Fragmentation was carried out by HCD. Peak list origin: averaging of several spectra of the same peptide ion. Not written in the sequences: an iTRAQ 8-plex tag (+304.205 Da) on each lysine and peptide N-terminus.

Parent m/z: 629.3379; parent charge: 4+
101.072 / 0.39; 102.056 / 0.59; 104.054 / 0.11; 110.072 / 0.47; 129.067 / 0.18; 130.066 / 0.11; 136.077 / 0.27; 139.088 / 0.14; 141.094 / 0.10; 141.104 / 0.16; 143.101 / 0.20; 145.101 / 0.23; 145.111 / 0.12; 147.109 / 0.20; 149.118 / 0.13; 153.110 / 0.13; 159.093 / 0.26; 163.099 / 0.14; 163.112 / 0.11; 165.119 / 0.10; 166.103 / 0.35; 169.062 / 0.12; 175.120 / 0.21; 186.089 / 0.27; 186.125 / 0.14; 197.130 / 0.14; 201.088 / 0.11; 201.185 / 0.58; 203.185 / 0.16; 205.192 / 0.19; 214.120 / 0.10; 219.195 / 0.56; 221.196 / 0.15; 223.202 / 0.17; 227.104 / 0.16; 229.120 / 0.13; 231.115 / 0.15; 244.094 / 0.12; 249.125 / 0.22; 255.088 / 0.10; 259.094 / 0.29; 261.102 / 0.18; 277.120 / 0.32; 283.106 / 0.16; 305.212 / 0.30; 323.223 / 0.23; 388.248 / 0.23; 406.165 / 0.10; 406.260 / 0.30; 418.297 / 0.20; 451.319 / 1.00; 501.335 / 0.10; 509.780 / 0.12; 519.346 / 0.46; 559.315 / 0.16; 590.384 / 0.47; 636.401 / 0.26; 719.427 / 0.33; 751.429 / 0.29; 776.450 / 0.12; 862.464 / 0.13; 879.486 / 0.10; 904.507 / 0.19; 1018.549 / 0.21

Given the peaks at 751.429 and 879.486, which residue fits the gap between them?
It works out to 128.057, which fits glutamine (Q) (residue mass 128.059).

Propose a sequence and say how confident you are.
TLAEGQNVEFEIQDGQK, probability 99%

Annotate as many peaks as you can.
451.319  y1
636.401  y3
751.429  y4
879.486  y5
406.260  b1
519.346  b2
590.384  b3
719.427  b4
776.450  b5
904.507  b6
1018.549  b7
862.464  y5-17
501.335  b2-18
406.165  internal-EFE
101.072  imm Q
102.056  imm E
305.212  cleaved tag

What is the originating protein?
Cold shock-like protein CspC (cspC, P0A9Y6), residues 43 to 59.